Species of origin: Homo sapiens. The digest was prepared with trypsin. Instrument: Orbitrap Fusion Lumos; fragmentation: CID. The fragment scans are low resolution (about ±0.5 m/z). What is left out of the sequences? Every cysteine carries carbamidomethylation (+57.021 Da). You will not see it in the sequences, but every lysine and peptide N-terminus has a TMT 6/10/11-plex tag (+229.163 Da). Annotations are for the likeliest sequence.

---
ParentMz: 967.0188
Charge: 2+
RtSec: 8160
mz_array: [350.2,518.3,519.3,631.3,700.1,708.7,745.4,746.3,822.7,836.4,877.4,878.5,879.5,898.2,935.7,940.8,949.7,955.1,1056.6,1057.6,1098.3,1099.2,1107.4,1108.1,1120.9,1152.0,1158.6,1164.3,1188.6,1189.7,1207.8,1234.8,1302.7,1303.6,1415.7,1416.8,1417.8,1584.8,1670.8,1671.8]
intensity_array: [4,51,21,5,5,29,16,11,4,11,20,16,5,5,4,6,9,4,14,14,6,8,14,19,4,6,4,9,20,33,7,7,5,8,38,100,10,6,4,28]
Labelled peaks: 350.2 -> y3, 518.3 -> y5, 631.3 -> y6, 745.4 -> y7, 1056.6 -> y10, 877.4 -> b6, 1188.6 -> b9, 1302.7 -> b10, 1415.7 -> b11, 1670.8 -> b14, 519.3 -> y5 M+1
Candidate: SVLCSTPTINIPASPF
Certainty: probable
Alternative assignments: none
Chemical formula: C84[13C]4H142N19[15N]O26S
Calculated monoisotopic mass: 1932.0229 Da
Matched intensity: 33%
Bond coverage: 6 of 15
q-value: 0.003
Source protein: Lymphokine-activated killer T-cell-originated protein kinase (PBK, Q96KB5)
Location: 19-34
Termini: one end was not made by the enzyme
Residues whose order the peaks leave open: S1-T6, P7-I9, P12-A13, P15-F16